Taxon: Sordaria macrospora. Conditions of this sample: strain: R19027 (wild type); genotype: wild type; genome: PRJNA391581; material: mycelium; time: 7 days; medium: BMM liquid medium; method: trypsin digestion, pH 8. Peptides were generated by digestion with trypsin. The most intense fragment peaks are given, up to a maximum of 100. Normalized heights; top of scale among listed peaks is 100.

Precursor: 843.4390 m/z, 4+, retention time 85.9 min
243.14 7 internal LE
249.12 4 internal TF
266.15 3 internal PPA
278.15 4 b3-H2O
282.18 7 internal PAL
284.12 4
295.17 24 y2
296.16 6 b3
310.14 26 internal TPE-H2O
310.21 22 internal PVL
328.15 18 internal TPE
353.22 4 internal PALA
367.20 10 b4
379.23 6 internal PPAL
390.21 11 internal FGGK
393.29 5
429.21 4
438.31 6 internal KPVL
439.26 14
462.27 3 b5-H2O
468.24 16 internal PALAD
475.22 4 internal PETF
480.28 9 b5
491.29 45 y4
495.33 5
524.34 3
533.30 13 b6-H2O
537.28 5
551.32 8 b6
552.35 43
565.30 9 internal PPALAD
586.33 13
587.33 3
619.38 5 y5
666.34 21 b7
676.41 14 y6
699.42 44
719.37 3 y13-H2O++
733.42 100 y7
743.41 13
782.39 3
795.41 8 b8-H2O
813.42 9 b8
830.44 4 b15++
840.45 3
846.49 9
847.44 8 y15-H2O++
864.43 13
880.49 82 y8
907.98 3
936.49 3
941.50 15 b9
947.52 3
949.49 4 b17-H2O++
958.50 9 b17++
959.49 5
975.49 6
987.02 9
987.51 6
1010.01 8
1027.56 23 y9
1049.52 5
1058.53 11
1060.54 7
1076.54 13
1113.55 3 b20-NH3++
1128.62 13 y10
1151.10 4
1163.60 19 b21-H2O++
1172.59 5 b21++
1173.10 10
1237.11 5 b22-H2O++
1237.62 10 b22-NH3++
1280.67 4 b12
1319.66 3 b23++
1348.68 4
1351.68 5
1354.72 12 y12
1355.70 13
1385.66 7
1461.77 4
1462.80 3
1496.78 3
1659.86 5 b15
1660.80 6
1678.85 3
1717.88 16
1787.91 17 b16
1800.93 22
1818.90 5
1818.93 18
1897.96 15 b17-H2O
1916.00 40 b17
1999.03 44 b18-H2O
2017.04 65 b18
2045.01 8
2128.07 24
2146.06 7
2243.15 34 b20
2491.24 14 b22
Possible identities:
1. TPPALADFKPLEEHLQQTPETFFGGKPVLY (confidence 0.99)
PTMs: none
Molecular formula: C159H236N36O45
Bonds covered: 20 of 29
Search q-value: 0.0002
Protein match: Benzoylformate decarboxylase (SMACR_03129, A0A8S8ZZ54)
Position in protein: 8-37
Measured neutral mass: 3369.727 Da
Residues the ladder does not order: T1-P3, P10-E12, E13-L15, P19-E20, P27-V28, L29-Y30